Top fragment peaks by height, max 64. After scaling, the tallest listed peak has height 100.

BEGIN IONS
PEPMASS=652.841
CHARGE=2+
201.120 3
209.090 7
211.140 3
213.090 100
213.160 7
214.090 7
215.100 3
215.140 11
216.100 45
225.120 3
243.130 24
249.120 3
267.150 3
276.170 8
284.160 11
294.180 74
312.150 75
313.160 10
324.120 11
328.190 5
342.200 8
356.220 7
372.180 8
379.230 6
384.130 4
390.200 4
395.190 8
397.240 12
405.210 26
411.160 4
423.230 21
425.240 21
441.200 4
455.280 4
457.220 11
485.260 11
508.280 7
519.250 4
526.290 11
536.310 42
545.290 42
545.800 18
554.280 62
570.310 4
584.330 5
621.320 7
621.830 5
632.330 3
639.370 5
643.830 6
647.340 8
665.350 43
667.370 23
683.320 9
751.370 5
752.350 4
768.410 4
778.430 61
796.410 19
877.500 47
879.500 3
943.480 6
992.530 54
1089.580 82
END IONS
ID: NTPDVLEIEFK, high
Mods: none; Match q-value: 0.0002; Protein: Argininosuccinate synthase (Ass1, P09034); Position in protein: 218-228; Taxon: Rattus norvegicus; Termini: one end was not made by the enzyme; Residues whose order the peaks leave open: N1-T2, F10-K11
Peaks accounted for: 1089.580 [y9] | 294.180 [y2] | 554.280 [int(PDVLE)] | 778.430 [y6] | 992.530 [y8] | 877.500 [y7] | 216.100 [b2] | 665.350 [y5] | 545.290 [y9++] | 536.310 [y4] | 405.210 [y3-H2O] | 667.370 [int(PDVLEI)] | 423.230 [y3] | 425.240 [int(PDVL)] | 485.260 [int(LEIE)] | 647.340 [y5-H2O] | 342.200 [int(VLE)] | 276.170 [y2-H2O] | 213.160 [int(VL)] | 356.220 [int(LEI)] | 643.830 [precursor-H2O++] | 751.370 [b7-H2O] | 752.350 [b7-NH3] | 390.200 [int(IEF)] | 215.100 [int(DV)]

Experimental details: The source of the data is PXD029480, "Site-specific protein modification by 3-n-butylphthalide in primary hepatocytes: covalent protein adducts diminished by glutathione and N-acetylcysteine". The material is from Rattus norvegicus. Proteolysis was carried out with trypsin. The measurements were made on Q Exactive HF-X.